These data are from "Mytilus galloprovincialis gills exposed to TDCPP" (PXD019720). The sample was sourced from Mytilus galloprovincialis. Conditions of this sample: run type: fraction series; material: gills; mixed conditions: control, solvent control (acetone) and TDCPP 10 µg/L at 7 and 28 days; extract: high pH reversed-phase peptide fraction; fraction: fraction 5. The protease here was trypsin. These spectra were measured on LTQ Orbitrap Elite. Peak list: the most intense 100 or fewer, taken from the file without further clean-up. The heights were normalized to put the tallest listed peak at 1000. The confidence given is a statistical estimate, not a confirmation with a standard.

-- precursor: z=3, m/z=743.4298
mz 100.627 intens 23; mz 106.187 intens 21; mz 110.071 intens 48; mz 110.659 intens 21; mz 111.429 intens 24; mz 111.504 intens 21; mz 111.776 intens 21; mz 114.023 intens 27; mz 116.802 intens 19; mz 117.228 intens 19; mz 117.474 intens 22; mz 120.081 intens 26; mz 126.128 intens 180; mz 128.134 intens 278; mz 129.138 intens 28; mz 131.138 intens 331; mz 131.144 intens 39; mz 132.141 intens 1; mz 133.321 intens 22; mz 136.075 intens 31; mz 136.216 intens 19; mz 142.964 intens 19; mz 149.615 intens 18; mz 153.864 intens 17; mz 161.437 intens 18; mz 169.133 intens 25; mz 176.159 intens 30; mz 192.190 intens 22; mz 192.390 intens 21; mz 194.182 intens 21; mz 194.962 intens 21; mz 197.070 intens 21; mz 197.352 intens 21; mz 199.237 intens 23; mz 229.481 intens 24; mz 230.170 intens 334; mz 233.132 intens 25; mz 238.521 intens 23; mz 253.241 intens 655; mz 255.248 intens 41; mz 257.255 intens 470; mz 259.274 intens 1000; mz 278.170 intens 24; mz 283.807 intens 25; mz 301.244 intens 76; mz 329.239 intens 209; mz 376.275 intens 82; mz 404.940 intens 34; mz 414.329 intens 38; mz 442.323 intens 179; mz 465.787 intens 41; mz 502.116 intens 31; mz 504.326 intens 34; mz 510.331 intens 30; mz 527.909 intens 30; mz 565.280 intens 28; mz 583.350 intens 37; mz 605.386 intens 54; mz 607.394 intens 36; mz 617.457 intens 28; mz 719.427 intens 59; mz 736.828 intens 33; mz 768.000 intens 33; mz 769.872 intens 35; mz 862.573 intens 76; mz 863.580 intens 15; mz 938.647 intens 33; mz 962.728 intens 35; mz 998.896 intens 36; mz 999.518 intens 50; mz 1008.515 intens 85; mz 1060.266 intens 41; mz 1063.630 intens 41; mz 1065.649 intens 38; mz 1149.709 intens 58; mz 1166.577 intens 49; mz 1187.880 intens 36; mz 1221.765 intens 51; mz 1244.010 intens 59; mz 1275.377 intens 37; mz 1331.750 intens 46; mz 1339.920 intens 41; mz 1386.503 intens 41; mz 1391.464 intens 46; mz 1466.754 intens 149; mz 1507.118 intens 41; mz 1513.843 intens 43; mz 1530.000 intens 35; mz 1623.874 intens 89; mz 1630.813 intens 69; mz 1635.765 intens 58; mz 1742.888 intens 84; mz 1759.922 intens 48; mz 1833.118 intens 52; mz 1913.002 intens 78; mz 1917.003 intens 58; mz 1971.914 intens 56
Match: [TMT6plex]-VLYGGSSDASTVEK[TMT6plex]K[TMT6plex] (confidence 99%)
Mods: a TMT 6/10/11-plex tag on the N-terminus, a TMT 6/10/11-plex tag on K14 and a TMT 6/10/11-plex tag on K15
Chemical formula: C90[13C]12H169N20[15N]3O31
Precursor mass error: +0.3 ppm
Explained intensity: 33%
Protein match: Uncharacterized protein (MGAL_10B009692, A0A8B6ECT0)
Protein positions: 194-208
Organism: Mytilus galloprovincialis
Neutral mass: 2227.268 Da
Order taken from the database: S6-D8, T11-V12, E13-K14
Ion assignments: [(230.170, "intact tag"), (131.138, "reporter ion"), (128.134, "reporter ion"), (329.239, "b1+"), (126.128, "reporter ion"), (442.323, "b2+"), (1623.874, "y12+"), (1008.515, "b8+"), (376.275, "y1+"), (301.244, "a1+"), (862.573, "y3+"), (719.427, "b5+"), (1149.709, "y6+"), (605.386, "b3+"), (1166.577, "b10+"), (131.144, "reporter ion"), (414.329, "a2+"), (136.075, "imm(Y)"), (129.138, "reporter ion"), (863.580, "y3+ isotope"), (132.141, "reporter ion isotope")]